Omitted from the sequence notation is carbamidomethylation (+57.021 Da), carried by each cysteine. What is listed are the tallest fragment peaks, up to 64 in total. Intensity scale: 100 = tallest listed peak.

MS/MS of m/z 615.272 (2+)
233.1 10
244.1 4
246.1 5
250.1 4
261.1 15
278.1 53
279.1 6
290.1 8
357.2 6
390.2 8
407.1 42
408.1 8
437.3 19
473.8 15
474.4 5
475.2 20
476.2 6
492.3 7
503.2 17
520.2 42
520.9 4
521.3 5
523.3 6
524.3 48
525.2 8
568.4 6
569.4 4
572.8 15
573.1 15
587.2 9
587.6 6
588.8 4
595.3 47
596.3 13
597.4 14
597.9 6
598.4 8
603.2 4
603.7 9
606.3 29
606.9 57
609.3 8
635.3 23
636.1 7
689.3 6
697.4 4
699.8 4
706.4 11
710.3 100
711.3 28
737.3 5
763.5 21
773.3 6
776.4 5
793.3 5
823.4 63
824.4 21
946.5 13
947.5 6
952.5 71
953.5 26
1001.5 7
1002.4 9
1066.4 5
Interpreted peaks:
| m/z | ion |
|---|---|
| 290.1 | y2 +DR |
| 437.3 | y3 +F |
| 524.3 | y4 +S |
| 595.3 | y5 +A |
| 710.3 | y6 +D |
| 823.4 | y7 +L |
| 952.5 | y8 +E |
| 1066.4 | y9 +N |
| 278.1 | b2 +YN |
| 407.1 | b3 +E |
| 520.2 | b4 +L |
| 635.3 | b5 +D |
| 706.4 | b6 +A |
| 793.3 | b7 +S |
| 261.1 | b2-NH3 |
| 390.2 | b3-NH3 |
| 503.2 | b4-NH3 |
| 689.3 | b6-NH3 |
| 776.4 | b7-NH3 |
| 250.1 | a2 |
| 492.3 | a4 |
| 606.3 | p-H2O^2 |
| 408.1 | b3 iso1 |
| 525.2 | y4 iso1 |
| 596.3 | y5 iso1 |
| 636.1 | b5 iso1 |
| 711.3 | y6 iso1 |
| 824.4 | y7 iso1 |
| 953.5 | y8 iso1 |
Suggested sequence: YNELDASFDR (confident, 99%)
Mods: none | Monoisotopic mass: 1228.5360 Da | Bonds covered: 8 of 9 | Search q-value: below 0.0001 | From protein: Coatomer subunit epsilon (AB1Y20_017962, A0AB34JQQ5) | Protein positions: 275-284 | Taxon: Prymnesium parvum | Residues whose order the peaks leave open: D9-R10

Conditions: The sample is from Prymnesium parvum. Sample details: strain: 12B1; material: lyophilized cell pellet; extract: tryptic peptides (urea/SDS lysate). Proteolysis: trypsin. Measured on Orbitrap Fusion (CID). Fragment tolerance: 0.5 m/z.